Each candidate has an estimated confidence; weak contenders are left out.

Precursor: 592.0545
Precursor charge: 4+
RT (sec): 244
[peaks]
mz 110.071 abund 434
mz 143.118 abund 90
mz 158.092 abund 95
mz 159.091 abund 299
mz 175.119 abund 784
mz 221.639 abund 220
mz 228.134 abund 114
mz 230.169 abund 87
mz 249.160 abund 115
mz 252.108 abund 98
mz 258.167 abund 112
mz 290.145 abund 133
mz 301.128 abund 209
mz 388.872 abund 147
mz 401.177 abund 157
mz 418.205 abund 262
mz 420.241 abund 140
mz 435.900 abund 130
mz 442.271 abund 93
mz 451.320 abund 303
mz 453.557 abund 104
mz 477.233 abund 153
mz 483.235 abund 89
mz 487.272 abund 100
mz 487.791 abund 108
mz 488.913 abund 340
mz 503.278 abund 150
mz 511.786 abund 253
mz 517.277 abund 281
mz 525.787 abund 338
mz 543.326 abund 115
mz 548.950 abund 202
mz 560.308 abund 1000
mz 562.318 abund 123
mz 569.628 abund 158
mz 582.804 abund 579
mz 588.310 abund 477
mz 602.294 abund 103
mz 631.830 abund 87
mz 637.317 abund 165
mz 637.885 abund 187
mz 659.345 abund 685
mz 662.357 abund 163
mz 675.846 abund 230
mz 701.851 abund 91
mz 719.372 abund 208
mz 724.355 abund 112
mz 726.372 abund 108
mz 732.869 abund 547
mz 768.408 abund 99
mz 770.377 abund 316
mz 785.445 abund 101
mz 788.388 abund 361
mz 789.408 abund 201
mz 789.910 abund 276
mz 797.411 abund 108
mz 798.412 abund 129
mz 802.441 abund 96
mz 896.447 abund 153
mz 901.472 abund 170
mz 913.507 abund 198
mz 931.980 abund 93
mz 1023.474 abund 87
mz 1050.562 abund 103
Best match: [TMTpro]-HTLEQHNWNIEAAVQDR
ID confidence: confident, 99%
Mods: a TMTpro tag on the N-terminus
Calculated monoisotopic mass: 2364.1895 Da
Precursor error: -0.3 ppm
Bonds covered: 15 of 16
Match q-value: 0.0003
Protein match: FAS-associated factor 2 (FAF2, Q96CS3)
Protein positions: 34-50
Precursor neutral mass: 2364.189 Da
Fragment assignments: y1 at 175.119; y6 at 659.345; b7++ at 582.804; b9++ at 732.869; y5 at 588.310; immonium H at 110.071; y7 at 788.388; b9+++ at 488.913; b6++ at 525.787; y7-H2O at 770.377; immonium W at 159.091; y4 at 517.277; b10++ iso1 at 789.910; y3 at 418.205; b8++ at 675.846; b1++ at 221.639; int(NW) at 301.128; b10++ at 789.408; b5 at 913.507; y8 at 901.472; b11+++ at 569.628; y3-NH3 at 401.177; b7+++ at 388.872; y2 at 290.145; b2 at 543.326; int(NI) at 228.134; b9-NH3++ at 724.355; b6 at 1050.562; b4 at 785.445; int(HN) at 252.108; y1-NH3 at 158.092; b1 at 442.271

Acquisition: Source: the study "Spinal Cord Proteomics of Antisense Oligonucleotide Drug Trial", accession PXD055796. Sample origin: Homo sapiens. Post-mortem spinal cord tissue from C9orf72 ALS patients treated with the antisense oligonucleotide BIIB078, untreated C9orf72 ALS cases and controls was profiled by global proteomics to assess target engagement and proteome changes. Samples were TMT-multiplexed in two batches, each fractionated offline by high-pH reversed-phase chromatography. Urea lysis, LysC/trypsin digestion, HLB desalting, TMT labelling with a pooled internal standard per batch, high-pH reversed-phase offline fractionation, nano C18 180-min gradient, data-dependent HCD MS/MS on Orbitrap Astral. The sample: run type: fraction series; material: spinal cord tissue; extract: high-pH reversed-phase peptide fraction; fraction: 62. Digested with trypsin. Mass spectrometer: Orbitrap Astral. Fragmentation method: HCD.